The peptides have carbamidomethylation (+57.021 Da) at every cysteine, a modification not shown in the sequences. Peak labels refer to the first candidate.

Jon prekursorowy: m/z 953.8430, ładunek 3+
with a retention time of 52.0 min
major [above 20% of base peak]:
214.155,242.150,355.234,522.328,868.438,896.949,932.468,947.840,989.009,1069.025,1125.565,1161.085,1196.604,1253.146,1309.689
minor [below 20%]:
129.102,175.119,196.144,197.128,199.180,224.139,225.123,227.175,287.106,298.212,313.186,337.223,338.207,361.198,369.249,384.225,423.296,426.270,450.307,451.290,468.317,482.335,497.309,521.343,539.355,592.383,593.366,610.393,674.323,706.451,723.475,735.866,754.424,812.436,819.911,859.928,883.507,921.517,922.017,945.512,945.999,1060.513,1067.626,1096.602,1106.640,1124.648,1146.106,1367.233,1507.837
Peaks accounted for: y1 = 175.119, y2 = 361.198, y5 = 674.323, y12^2 = 735.866, y14^2 = 819.911, y15^2 = 868.438, y16^2 = 896.949, y17^2 = 932.468, y18^2 = 989.009, y19^2 = 1069.025, y20^2 = 1125.565, y21^2 = 1161.085, y22^2 = 1196.604, y23^2 = 1253.146, y24^2 = 1309.689, b2 = 242.150, b3 = 355.234, b4 = 468.317, b5 = 539.355, b6 = 610.393, b7 = 723.475, b8 = 883.507, b10 = 1067.626, b11 = 1124.648, y15-NH3^2 = 859.928, y19-NH3^2 = 1060.513, b2-H2O = 224.139, b2-NH3 = 225.123, b3-H2O = 337.223, b3-NH3 = 338.207, b4-H2O = 450.307, b4-NH3 = 451.290, b5-H2O = 521.343, b5-NH3 = 522.328, b6-H2O = 592.383, b6-NH3 = 593.366, b7-NH3 = 706.451, b11-H2O = 1106.640, a2 = 214.155, precursor-H2O^3 = 947.840, internal LL-CO = 199.180, internal LL = 227.175, internal LLA = 298.212, internal LLAA = 369.249
Potential peptides:
* QLLLAALCLAGPPAPARACQLPSEWR (99%)
Modifications: only the fixed ones; Theoretical neutral mass: 2858.5048 Da; Matched intensity: 89%; Bonds covered: 15 of 25; Precursor neutral mass: 2858.507 Da; Stretches of unproven order: Q1-L2, P13-A14, P15-L21, P22-E24

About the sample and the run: Recorded for this sample: run type: standard. Which fragmentation method? HCD. Material: synthetic peptides.